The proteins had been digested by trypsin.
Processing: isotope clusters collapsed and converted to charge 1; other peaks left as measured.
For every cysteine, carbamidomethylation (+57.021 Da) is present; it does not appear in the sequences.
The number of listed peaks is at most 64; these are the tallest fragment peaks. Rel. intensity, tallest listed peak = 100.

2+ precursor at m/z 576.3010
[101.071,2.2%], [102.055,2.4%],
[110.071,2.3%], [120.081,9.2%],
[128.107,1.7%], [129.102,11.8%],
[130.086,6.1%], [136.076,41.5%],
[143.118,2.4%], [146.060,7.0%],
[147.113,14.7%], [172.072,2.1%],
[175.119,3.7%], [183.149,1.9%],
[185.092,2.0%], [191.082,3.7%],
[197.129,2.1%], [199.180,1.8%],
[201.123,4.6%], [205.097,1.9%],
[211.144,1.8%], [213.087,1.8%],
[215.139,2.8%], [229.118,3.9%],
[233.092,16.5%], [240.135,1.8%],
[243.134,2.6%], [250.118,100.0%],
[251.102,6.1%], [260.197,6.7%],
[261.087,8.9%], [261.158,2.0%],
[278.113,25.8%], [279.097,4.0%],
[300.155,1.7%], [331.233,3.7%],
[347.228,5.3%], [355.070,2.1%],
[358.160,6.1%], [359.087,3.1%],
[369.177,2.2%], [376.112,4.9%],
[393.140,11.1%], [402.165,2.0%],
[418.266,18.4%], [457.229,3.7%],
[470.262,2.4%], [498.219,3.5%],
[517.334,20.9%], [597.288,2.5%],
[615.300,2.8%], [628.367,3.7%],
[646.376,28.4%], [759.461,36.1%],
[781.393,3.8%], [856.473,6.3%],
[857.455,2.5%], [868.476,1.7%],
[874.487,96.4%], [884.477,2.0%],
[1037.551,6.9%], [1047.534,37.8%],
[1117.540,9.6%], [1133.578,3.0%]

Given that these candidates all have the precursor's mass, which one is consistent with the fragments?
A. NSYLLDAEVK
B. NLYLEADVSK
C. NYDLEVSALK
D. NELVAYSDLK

C, which is NYDLEVSALK.

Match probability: 99%
Identified fragments: 102.06 = imm E | 129.10 = y1-H2O | 130.09 = y1-NH3 | 136.08 = imm Y | 147.11 = y1 | 201.12 = internal-DL-CO | 215.14 = internal-LE-CO | 229.12 = internal-DL | 243.13 = internal-LE | 250.12 = a2 | 251.10 = internal-YD-CO | 260.20 = y2 | 261.09 = b2-NH3 | 278.11 = b2 | 279.10 = internal-YD | 331.23 = y3 | 358.16 = internal-DLE | 376.11 = b3-NH3 | 393.14 = b3 | 418.27 = y4 | 457.23 = internal-DLEV | 517.33 = y5 | 628.37 = y6-H2O | 646.38 = y6 | 759.46 = y7 | 856.47 = y8-H2O | 857.46 = y8-NH3 | 874.49 = y8 | 1037.55 = y9